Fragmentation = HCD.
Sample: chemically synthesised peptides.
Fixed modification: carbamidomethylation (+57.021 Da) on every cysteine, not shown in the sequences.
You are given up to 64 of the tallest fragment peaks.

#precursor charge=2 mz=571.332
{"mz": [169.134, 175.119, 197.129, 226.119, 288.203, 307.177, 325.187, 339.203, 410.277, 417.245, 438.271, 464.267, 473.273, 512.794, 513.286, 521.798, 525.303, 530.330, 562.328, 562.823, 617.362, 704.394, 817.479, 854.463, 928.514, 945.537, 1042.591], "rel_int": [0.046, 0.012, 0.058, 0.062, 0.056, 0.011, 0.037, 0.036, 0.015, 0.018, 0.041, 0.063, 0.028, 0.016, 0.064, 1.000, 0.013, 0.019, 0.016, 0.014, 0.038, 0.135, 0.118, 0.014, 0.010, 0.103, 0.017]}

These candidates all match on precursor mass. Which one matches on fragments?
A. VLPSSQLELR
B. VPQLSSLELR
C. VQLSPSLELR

B

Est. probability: 0.99
Explained peaks: 169.134 [a_2] | 175.119 [y_1] | 197.129 [b_2] | 226.119 [internal PQ] | 288.203 [y_2] | 307.177 [b_3-H2O] | 325.187 [b_3] | 339.203 [internal PQL] | 410.277 [a_4] | 417.245 [y_3] | 438.271 [b_4] | 464.267 [y_8-H2O++] | 473.273 [y_8++] | 512.794 [y_9-H2O++] | 513.286 [y_9-NH3++] | 521.798 [y_9++] | 525.303 [b_5] | 530.330 [y_4] | 562.328 [precursor-H2O++] | 562.823 [precursor-NH3++] | 617.362 [y_5] | 704.394 [y_6] | 817.479 [y_7] | 854.463 [b_8] | 928.514 [y_8-NH3] | 945.537 [y_8] | 1042.591 [y_9]